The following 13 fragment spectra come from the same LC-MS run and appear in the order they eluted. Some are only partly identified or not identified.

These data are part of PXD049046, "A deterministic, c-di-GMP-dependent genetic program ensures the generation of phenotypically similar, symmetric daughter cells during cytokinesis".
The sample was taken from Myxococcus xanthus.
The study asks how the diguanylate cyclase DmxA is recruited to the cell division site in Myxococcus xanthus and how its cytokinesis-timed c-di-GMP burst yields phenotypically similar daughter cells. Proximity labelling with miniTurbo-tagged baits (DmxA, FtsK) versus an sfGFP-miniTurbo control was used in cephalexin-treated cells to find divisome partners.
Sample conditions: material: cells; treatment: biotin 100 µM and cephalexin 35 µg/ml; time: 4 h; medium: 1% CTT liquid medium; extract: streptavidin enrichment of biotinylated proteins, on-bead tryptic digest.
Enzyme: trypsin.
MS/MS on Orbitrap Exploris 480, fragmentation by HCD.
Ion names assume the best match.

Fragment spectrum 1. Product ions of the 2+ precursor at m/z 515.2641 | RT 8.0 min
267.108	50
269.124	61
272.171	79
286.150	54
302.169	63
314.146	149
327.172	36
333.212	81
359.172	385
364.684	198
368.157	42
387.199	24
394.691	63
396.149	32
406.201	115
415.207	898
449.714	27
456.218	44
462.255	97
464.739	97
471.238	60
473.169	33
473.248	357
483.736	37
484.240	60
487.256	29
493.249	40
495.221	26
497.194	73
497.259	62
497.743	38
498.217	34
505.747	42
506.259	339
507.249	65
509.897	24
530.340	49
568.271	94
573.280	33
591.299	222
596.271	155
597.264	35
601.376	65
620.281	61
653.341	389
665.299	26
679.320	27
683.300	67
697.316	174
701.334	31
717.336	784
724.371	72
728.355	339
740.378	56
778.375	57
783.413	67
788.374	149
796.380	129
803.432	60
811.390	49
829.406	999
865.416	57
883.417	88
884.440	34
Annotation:
- 333.212: y3
- 462.255: y4
- 591.299: y5
- 728.355: y6
- 364.684: y6++
- 829.406: y7
- 415.207: y7++
- 464.739: y8++
- 302.169: b3
- 568.271: b5
- 697.316: b6
- 796.380: b7
- 883.417: b8
- 573.280: y5-H2O
- 811.390: y7-H2O
- 406.201: y7-H2O++
- 778.375: b7-H2O
- 865.416: b8-H2O
- 506.259: p-H2O++
- 267.108: internal HE
- 368.157: internal THE
- 396.149: internal HEE
- 495.221: internal HEEV
Peptide: TVTHEEVSK
Chance of being right: 0.99
Elemental formula: C43H72N12O17

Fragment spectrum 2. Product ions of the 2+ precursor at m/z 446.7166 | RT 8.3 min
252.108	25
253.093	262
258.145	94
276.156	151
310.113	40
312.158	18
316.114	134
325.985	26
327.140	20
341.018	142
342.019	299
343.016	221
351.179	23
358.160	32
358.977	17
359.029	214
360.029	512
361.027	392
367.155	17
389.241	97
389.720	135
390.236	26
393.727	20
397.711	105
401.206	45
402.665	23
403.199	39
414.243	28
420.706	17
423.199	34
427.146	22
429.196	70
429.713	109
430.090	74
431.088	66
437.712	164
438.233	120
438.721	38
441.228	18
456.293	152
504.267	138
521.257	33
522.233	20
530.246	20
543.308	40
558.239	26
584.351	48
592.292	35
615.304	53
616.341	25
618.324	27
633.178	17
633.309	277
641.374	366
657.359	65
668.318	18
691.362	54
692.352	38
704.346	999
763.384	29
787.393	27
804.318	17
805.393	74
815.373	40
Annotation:
- 276.156: y2
- 389.241: y3
- 504.267: y4
- 633.309: y5
- 704.346: y6
- 805.393: y7
- 403.199: y7++
- 258.145: y2-H2O
- 615.304: y5-H2O
- 437.712: p-H2O++
- 316.114: internal AED
- 358.160: internal EDI
- 429.196: internal AEDI
Peptide: STAEDIEK
Chance of being right: 0.99
Elemental formula: C36H61N9O17
Likely co-fragmented peptide: DHGQPLAR [z=2] - b2 253.093, b3 310.113, y4 456.293, y5 584.351, y6 641.374

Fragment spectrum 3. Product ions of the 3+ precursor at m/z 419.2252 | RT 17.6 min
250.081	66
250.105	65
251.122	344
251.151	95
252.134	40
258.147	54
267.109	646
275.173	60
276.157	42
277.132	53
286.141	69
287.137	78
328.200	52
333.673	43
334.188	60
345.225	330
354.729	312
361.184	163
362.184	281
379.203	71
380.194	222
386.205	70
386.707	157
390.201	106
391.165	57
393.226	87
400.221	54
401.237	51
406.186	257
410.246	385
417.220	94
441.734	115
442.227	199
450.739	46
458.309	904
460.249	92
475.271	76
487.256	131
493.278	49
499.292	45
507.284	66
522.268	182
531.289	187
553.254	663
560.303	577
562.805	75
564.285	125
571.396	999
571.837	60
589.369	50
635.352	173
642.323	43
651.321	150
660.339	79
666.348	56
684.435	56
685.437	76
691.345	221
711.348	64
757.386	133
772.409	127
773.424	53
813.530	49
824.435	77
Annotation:
- 361.184: y3
- 460.249: y4
- 531.289: y5
- 660.339: y6
- 757.386: y7
- 258.147: b3
- 386.205: b4
- 499.292: b5
- 642.323: y6-H2O
Peptide: VSAQLPEAVADR
Chance of being right: 0.90
Elemental formula: C53H90N16O19
Taxon: Myxococcus xanthus

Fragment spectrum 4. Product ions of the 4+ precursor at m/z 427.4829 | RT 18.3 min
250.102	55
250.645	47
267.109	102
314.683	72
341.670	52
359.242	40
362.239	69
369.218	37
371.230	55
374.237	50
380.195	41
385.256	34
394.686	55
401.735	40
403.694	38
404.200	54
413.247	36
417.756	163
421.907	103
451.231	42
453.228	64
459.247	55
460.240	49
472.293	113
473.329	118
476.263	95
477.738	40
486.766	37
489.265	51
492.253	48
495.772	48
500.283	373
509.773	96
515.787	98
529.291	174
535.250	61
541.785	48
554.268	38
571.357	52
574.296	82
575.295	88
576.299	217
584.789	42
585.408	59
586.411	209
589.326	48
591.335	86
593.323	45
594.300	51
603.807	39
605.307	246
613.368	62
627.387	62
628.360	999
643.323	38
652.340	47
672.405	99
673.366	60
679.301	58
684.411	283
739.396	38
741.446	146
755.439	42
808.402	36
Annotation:
- 374.237: y4
- 489.265: y5
- 576.299: y6
- 401.735: y8++
- 594.300: b5
- 808.402: b7
- 453.228: b8++
- 509.773: b9++
Peptide: EAQKHDVPIISDGGIK
Chance of being right: 0.90
Elemental formula: C74H123N21O25
Taxon: Myxococcus xanthus

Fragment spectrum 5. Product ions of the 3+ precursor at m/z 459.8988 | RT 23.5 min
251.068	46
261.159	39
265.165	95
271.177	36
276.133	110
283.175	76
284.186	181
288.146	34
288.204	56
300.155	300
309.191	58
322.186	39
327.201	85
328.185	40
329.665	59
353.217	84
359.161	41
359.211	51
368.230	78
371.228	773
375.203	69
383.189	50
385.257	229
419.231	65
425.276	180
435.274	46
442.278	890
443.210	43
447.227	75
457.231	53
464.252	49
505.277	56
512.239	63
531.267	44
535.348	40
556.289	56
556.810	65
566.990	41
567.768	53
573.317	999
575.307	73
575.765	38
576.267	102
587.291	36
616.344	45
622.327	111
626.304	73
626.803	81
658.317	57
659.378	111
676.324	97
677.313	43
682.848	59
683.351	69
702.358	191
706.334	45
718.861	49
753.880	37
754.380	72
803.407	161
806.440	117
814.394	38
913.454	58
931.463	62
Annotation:
- 288.204: y2
- 385.257: y3
- 442.278: y4
- 573.317: y5
- 702.358: y6
- 803.407: y7
- 931.463: y8
- 300.155: b3
- 447.227: b4
- 676.324: b6
- 271.177: y2-NH3
- 368.230: y3-NH3
- 556.289: y5-NH3
- 913.454: y8-H2O
- 457.231: y8-H2O++
- 531.267: y9-NH3++
- 658.317: b6-H2O
- 419.231: a4
- 276.133: internal FQ
- 375.203: internal VFQ
Peptide: AEVFQTEMGPLR
Chance of being right: 0.99
Elemental formula: C60H96N16O19S
Taxon: Myxococcus xanthus

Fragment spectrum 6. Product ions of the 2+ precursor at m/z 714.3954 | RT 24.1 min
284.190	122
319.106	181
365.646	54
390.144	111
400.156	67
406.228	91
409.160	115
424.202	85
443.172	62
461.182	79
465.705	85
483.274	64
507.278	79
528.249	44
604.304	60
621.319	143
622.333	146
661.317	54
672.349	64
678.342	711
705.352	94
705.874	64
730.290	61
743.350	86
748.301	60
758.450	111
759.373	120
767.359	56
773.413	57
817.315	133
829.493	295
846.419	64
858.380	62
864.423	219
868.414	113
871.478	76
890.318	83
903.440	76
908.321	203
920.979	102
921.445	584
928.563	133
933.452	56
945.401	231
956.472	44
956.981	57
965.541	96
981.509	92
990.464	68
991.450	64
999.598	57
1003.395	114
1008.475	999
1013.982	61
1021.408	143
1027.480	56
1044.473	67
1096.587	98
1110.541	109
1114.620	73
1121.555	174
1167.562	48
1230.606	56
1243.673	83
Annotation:
- 758.450: y6
- 829.493: y7
- 928.563: y8
- 999.598: y9
- 1114.620: y10
- 1243.673: y11
- 622.333: y11++
- 705.874: p-NH3++
Peptide: ALEDAVAELNKVR
Chance of being right: 0.45
Close rivals: ALEDAVAEINKVR - 0.45
The I/L forms fit the peaks equally well.
Likely co-fragmented peptide: GYVELTYDLSNR [z=2] - y5 604.304, y7 868.414, y8 981.509, y9 1110.541

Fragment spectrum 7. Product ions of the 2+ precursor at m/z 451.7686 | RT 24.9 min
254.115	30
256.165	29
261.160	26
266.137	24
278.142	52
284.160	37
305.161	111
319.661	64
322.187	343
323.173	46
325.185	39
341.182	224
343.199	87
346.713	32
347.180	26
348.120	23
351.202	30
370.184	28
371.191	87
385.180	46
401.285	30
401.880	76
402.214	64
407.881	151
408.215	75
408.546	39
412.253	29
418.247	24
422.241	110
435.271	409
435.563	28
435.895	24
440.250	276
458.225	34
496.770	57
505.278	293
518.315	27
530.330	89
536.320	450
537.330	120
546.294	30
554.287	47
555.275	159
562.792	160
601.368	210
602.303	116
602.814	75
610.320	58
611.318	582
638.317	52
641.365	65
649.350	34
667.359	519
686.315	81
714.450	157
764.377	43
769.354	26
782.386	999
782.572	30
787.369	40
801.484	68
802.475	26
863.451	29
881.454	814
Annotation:
- 401.285: y3
- 530.330: y4
- 601.368: y5
- 714.450: y6
- 801.484: y7
- 284.160: b3-H2O
Peptide: TSLAELIR
Chance of being right: 0.90
Elemental formula: C39H71N11O13
Likely co-fragmented peptide: MPDKVDMTIFR [z=3] - y2 322.187, y3 435.271, y4 536.320, y5 667.359, b6 686.315, y6 782.386, y7 881.454

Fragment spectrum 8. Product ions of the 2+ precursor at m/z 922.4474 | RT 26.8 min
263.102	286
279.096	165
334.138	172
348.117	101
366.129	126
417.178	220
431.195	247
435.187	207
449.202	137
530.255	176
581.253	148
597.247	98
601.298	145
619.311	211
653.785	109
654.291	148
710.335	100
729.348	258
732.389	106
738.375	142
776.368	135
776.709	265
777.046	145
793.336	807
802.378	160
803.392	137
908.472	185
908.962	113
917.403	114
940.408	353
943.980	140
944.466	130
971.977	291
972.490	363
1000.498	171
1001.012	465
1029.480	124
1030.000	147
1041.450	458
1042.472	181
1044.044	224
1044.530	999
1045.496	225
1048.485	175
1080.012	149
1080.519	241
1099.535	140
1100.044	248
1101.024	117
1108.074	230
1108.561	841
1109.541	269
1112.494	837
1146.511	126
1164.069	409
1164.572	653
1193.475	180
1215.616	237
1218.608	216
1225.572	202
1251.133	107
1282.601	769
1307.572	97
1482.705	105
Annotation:
- 581.253: y5
- 793.336: y7
- 940.408: y8
- 1041.450: y9
- 1112.494: y10
- 1225.572: y11
- 1282.601: y12
- 1482.705: y14
- 449.202: b4
- 619.311: b6
- 732.389: b7
- 1048.485: y10-CH4SO
- 431.195: b4-H2O
- 601.298: b6-H2O
Peptide: ITM(ox)SLGIATFPDSAM(ox)EK
Chance of being right: 0.99
Elemental formula: C79H130N18O28S2
Taxon: Myxococcus xanthus

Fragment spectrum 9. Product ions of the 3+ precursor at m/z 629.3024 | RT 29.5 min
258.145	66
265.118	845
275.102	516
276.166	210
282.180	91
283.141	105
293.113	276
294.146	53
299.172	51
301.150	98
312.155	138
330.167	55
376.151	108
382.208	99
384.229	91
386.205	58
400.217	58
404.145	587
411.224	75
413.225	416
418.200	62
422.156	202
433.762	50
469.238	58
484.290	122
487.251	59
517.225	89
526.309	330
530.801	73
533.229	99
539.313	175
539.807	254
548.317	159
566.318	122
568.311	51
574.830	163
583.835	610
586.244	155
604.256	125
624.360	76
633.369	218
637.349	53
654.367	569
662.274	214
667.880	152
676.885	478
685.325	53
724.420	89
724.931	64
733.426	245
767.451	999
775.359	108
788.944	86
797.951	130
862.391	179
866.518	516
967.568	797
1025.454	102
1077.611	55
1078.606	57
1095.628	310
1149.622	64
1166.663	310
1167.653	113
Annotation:
- 418.200: y3
- 533.229: y4
- 662.274: y5
- 775.359: y6
- 862.391: y7
- 1025.454: y8
Peptide: GSSQIQLFYSLEDENR
Chance of being right: 0.90
Elemental formula: C81H124N22O30
Likely co-fragmented peptide: EYELSVAQTVLQIHTR [z=3] - y2 276.166, b2 293.113, y3 413.225, b3 422.156, y4 526.309, y5 654.367, y6 767.451, y7 866.518, y8 967.568, y9 1095.628, y10 1166.663

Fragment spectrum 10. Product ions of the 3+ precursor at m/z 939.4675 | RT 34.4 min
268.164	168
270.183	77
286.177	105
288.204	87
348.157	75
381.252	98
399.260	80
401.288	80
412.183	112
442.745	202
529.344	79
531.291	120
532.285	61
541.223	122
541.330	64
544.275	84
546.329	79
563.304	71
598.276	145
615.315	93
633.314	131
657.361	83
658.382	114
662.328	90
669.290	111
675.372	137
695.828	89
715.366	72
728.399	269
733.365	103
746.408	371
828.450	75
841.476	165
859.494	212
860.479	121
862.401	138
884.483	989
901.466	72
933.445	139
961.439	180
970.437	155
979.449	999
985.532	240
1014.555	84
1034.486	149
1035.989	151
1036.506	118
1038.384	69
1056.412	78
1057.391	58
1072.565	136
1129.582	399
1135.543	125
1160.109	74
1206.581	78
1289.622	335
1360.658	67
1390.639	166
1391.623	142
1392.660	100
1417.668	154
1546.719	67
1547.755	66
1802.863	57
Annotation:
- 288.204: y2
- 401.288: y3
- 529.344: y4
- 658.382: y5
- 884.483: y7
- 442.745: y7++
- 985.532: y8
- 1072.565: y9
- 1129.582: y10
- 1289.622: y11
- 1360.658: y12
- 1417.668: y13
- 1546.719: y14
- 979.449: y18++
- 1035.989: y19++
- 286.177: b3
- 399.260: b4
- 546.329: b5
- 675.372: b6
- 746.408: b7
- 859.494: b8
- 970.437: y18-H2O++
- 268.164: b3-H2O
- 381.252: b4-H2O
- 657.361: b6-H2O
- 728.399: b7-H2O
- 841.476: b8-H2O
- 348.157: internal FEA
- 412.183: internal PEGQ
- 541.223: internal PEGQE
Peptide: ALTLFEALPEGQEGAC(cam)GSTPEEQLLR
Chance of being right: 0.99
Elemental formula: C121H194N32O43S
Taxon: Myxococcus xanthus
Likely co-fragmented peptide: VAVVTAGTSDIPVAEEAATTAEAMGAEVR [z=3] - b3 270.183, y5 531.291, y6 662.328, y7 733.365, b10 901.466, y9 933.445, y11 1135.543, y12 1206.581, y18 1802.863

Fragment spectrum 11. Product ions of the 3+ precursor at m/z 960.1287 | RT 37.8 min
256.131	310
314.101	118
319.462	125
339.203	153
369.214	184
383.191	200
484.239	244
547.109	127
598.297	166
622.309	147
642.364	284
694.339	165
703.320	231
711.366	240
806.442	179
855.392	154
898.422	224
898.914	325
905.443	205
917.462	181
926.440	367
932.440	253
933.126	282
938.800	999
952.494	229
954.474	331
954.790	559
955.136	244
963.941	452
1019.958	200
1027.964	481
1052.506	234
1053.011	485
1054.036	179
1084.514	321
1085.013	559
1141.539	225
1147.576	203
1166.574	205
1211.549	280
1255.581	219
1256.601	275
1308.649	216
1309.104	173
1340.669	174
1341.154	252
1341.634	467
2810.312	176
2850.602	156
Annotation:
- 642.364: y6
- 1211.549: y11
- 703.320: y13++
- 898.422: y17++
- 963.941: y18++
- 1027.964: y19++
- 1084.514: y20++
- 1255.581: y23++
- 926.440: y26+++
- 256.131: b3
- 369.214: b4
- 484.239: b5
- 711.366: b7
- 952.494: b9
- 1341.634: y13-CH4SO
- 1052.506: y20-CH4SO++
- 694.339: b7-NH3
- 806.442: b8-H2O
- 339.203: internal APAV
- 383.191: internal PGLD
- 1053.011: y20-CH4SO++ isotope
- 1085.013: y20++ isotope
Peptide: TPGLDNLLQMSGFVGHGFM(ox)M(ox)APAVAER
Chance of being right: 0.90
Elemental formula: C125H196N34O38S3

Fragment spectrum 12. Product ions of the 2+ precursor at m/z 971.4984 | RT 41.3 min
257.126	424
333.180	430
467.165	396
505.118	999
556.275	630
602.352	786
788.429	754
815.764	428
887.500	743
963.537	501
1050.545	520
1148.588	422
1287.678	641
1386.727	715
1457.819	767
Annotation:
- 333.180: y3
- 602.352: y6
- 788.429: y7
- 887.500: y8
- 1386.727: y13
- 556.275: b5
- 257.126: internal QQ
Peptide: DLQQAVDDAVVWGVLDAK
Chance of being right: 0.90
Elemental formula: C86H136N22O29

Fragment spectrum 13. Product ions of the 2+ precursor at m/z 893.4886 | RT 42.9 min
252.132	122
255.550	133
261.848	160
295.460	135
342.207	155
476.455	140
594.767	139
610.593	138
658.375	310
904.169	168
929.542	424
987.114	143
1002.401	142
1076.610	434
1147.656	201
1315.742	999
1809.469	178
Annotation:
- 929.542: y9
- 1076.610: y10
- 1147.656: y11
- 1315.742: y13
- 658.375: y13++
- 342.207: b3
Peptide: IDIEPAAFGALVTELAR
Chance of being right: 0.90
Elemental formula: C81H132N20O25
Taxon: Myxococcus xanthus